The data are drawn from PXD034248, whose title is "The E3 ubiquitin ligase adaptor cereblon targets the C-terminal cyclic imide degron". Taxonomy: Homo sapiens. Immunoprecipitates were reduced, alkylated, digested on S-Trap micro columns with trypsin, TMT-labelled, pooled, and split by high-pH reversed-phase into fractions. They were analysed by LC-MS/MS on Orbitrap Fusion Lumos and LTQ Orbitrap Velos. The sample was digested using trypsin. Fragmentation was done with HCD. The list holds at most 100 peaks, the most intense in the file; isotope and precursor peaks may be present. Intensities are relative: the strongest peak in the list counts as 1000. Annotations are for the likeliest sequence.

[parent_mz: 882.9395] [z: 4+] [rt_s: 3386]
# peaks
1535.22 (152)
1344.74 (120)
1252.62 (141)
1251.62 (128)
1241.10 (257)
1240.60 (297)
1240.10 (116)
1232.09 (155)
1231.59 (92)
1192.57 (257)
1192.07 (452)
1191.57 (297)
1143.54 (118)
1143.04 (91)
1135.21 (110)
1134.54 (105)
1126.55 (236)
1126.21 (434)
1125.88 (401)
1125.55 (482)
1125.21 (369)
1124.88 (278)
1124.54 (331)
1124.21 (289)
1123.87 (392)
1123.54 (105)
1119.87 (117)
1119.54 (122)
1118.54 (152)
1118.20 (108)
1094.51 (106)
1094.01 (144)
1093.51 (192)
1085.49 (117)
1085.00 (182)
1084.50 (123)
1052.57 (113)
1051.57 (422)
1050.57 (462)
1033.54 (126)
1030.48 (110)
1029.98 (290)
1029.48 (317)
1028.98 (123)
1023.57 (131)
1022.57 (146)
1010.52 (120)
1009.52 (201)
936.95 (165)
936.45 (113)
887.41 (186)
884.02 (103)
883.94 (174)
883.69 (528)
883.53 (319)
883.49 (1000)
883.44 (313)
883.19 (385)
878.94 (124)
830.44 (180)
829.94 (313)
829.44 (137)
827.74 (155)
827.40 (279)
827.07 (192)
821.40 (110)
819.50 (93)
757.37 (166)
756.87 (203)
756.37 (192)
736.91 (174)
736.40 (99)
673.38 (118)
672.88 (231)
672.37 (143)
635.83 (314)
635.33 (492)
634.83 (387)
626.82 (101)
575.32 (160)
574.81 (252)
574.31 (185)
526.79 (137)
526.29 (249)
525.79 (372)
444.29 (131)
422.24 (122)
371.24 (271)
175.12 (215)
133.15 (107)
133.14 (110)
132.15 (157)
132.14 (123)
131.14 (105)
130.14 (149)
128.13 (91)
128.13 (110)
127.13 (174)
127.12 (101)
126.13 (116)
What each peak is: tag reporter at 126.13, tag reporter at 127.12, tag reporter at 127.13, tag reporter at 128.13, tag reporter at 128.13, tag reporter at 130.14, tag reporter at 131.14, tag reporter at 132.14, tag reporter at 132.15, tag reporter at 133.14, tag reporter at 133.15, y1 at 175.12, y3 at 371.24, b6++ at 525.79, b6++ M+1 at 526.29, b6++ M+2 at 526.79, b7++ at 574.31, b7++ M+1 at 574.81, b7++ M+2 at 575.32, y12++ at 634.83, y12++ M+1 at 635.33, y12++ M+2 at 635.83, b9++ at 672.37, b9++ M+1 at 672.88, b9++ M+2 at 673.38, b10++ at 736.91, y15++ at 756.37, y15++ M+1 at 756.87, y15++ M+2 at 757.37, y24+++ at 827.07, y24+++ M+1 at 827.40, y24+++ M+2 at 827.74, b12++ at 829.94, b12++ M+1 at 830.44, b15++ at 1009.52, a6 at 1022.57, a6 M+1 at 1023.57, y20++ at 1028.98, b6-NH3 at 1033.54, b6 at 1050.57, b6 M+1 at 1051.57, b6 M+2 at 1052.57, y21-H2O++ at 1084.50, y21-NH3++ at 1085.00, y21-NH3++ M+1 at 1085.49, y21++ at 1093.51, y21++ M+1 at 1094.01, y21++ M+2 at 1094.51, y22-NH3++ at 1134.54, y22++ at 1143.04, y22++ M+1 at 1143.54, y23++ at 1191.57, y23++ M+1 at 1192.07, y23++ M+2 at 1192.57, y24++ at 1240.10, y24++ M+1 at 1240.60, y24++ M+2 at 1241.10, y12-NH3 at 1251.62, y12-NH3 M+1 at 1252.62
Plausible peptides:
1. [TMTpro]-RPQYSNPPVQ[Deamidated]GEVMEGADNQGAGEQGRPVR - 0.55
2. [TMTpro]-RPQYSNPPVQGEVMEGADNQ[Deamidated]GAGEQGRPVR - 0.20
3. [TMTpro]-RPQYSNPPVQGEVMEGADN[Deamidated]QGAGEQGRPVR - 0.10
4. something else - 0.15
Observed mass: 3527.729 Da